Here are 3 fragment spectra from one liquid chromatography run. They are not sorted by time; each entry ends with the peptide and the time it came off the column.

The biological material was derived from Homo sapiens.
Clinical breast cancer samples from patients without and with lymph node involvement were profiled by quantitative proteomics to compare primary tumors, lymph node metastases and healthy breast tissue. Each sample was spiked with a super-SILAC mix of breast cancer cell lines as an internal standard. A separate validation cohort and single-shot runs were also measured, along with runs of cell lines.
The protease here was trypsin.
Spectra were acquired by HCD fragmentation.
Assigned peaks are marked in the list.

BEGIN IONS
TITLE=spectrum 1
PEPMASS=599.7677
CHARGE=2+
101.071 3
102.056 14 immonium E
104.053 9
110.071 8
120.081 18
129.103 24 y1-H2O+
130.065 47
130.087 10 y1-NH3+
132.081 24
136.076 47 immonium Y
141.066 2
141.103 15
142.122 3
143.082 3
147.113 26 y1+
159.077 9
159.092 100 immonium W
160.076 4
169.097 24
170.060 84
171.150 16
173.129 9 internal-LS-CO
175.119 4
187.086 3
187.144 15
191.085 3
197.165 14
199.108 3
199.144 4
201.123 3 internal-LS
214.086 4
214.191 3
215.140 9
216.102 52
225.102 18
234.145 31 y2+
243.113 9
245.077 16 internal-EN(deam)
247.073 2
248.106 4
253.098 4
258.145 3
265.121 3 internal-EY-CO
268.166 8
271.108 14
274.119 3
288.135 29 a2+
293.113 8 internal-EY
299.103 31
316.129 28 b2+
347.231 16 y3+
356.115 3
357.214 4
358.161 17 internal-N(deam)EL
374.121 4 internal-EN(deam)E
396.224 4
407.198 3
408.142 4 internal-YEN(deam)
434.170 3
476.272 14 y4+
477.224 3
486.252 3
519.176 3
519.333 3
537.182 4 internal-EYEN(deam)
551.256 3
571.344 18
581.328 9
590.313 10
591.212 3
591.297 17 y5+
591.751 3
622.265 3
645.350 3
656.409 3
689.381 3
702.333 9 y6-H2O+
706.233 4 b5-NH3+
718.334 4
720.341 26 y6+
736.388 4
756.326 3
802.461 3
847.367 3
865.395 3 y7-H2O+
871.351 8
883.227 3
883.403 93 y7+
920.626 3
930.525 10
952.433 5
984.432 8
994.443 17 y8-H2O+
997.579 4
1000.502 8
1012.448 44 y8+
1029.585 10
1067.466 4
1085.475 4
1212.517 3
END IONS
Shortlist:
#1 WEYEN(deam)ELSK: high, 99%
RT: 84.6 min

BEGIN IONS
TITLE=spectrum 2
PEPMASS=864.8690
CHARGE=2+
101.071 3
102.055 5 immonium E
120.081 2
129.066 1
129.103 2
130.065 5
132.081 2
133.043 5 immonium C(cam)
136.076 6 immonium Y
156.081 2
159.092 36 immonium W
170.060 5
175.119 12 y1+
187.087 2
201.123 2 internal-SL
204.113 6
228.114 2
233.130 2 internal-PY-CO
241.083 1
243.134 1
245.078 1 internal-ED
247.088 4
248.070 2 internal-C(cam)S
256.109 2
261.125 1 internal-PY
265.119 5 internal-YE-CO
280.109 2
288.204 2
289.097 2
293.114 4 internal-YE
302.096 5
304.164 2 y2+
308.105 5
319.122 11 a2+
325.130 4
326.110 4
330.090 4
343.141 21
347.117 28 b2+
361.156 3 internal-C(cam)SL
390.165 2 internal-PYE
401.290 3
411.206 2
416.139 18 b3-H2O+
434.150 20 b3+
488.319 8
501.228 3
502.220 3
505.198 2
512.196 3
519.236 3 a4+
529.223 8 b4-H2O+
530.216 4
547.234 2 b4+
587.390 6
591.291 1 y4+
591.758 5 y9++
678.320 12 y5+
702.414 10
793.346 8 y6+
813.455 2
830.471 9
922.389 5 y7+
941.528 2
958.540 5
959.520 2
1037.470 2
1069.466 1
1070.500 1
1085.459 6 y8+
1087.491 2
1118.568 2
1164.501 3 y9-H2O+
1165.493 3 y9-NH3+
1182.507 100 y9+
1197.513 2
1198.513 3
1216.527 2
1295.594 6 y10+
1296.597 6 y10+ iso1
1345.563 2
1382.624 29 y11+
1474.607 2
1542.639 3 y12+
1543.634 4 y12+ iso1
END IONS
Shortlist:
#1 WC(cam)SLPYEDSTWER: high, 99%
RT: 125.4 min

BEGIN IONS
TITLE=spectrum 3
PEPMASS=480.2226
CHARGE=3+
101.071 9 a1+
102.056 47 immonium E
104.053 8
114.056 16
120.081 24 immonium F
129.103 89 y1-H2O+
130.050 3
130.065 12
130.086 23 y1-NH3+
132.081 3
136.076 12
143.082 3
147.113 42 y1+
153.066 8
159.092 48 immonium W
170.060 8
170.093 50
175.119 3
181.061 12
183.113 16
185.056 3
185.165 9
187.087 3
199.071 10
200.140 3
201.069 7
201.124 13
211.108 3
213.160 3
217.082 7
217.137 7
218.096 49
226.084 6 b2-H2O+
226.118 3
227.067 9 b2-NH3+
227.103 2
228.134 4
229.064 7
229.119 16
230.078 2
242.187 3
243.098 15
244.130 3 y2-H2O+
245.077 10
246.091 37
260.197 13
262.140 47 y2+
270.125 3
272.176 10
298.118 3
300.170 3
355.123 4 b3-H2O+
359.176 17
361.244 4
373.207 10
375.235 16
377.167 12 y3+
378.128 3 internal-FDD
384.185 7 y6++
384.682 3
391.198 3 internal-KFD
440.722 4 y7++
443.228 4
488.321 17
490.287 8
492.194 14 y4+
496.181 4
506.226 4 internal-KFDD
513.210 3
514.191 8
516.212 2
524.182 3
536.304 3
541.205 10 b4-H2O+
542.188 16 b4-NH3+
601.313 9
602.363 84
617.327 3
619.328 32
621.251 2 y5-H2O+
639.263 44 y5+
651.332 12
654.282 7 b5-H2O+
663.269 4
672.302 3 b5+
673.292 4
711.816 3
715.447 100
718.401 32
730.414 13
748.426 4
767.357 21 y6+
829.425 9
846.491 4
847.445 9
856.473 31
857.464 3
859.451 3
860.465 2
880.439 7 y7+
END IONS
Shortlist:
#1 QDEWIKFDDDK: high, 99%
RT: 85.1 min